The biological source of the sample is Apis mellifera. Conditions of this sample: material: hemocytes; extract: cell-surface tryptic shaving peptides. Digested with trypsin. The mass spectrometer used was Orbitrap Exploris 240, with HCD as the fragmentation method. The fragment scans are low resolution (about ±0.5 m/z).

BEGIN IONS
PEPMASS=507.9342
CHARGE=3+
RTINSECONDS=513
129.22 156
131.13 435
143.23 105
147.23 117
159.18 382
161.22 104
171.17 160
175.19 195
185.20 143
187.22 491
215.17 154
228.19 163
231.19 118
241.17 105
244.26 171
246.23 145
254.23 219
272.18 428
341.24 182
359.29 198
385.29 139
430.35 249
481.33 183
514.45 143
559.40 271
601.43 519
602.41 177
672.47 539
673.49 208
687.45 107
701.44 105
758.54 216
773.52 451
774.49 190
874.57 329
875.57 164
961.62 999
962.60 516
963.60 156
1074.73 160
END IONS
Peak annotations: 129.22 y1-H2O; 131.13 a2; 147.23 y1; 159.18 b2; 228.19 b3-H2O; 244.26 y2; 246.23 b3; 359.29 y10+++; 430.35 b5-H2O; 481.33 y9++; 514.45 y4; 601.43 y5; 602.41 y5 isotope; 672.47 y6; 673.49 y6 isotope; 773.52 y7; 774.49 y7 isotope; 874.57 y8; 875.57 y8 isotope; 961.62 y9; 962.60 y9 isotope; 1074.73 y10
Proposed peptide: ASSTTISTTASNRPK (confidence 99%)
Modifications: none
Molecular formula: C61H108N20O25
Theoretical neutral mass: 1520.7794 Da
Explained intensity: 66%
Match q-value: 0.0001
Protein: Titin (LOC724192, A0A7M7FXL2)
Position in protein: 1836-1850
Taxon: Apis mellifera
Neutral mass: 1520.781 Da
Residues whose order the peaks leave open: A1-S2, N12-R13